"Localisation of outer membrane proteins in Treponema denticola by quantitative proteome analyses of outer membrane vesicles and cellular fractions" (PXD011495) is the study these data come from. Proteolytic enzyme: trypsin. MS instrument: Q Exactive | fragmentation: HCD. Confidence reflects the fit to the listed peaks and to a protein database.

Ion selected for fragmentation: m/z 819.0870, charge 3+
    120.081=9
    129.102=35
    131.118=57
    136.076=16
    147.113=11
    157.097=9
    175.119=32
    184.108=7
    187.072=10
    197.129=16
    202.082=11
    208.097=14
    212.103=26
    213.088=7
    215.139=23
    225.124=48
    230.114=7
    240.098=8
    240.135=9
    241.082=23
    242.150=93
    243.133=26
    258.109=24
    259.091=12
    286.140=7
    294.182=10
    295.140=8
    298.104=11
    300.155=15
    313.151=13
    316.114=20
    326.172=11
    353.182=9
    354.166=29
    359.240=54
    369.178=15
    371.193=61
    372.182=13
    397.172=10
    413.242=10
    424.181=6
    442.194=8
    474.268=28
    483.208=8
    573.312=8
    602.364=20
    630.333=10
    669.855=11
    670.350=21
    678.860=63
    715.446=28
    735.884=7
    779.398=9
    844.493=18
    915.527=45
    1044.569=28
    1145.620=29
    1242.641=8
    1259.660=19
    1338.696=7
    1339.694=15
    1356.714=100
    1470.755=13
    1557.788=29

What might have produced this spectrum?
#1 LQELEEGVSNPNTEAELKDAIR (99%)

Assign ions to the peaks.
internal-GV-CO (129.102), internal-GV (157.097), y1 (175.119), internal-NP-CO (184.108), internal-EG (187.072), internal-SN (202.082), internal-NP (212.103), internal-EL-CO (215.139), b2-NH3 (225.124), internal-QE-CO (230.114), internal-QE-H2O (240.098), internal-EE-H2O (241.082), b2 (242.150), internal-EL (243.133), internal-QE (258.109), internal-EE (259.091), internal-EGV (286.140), internal-PNT-H2O (295.140), internal-EEG-H2O (298.104), internal-DAI (300.155), internal-PNT (313.151), internal-EEG (316.114), b3-H2O (353.182), b3-NH3 (354.166), y3 (359.240), b3 (371.193), internal-PNTE (442.194), y4 (474.268), y10^2 (573.312), y5 (602.364), y11^2 (630.333), y12-H2O^2 (669.855), y12-NH3^2 (670.350), y12^2 (678.860), y6 (715.446), y13^2 (735.884), y14^2 (779.398), y7 (844.493), y8 (915.527), y9 (1044.569), y10 (1145.620), y11-NH3 (1242.641), y11 (1259.660), y12-H2O (1338.696), y12-NH3 (1339.694), y12 (1356.714), y13 (1470.755), y14 (1557.788)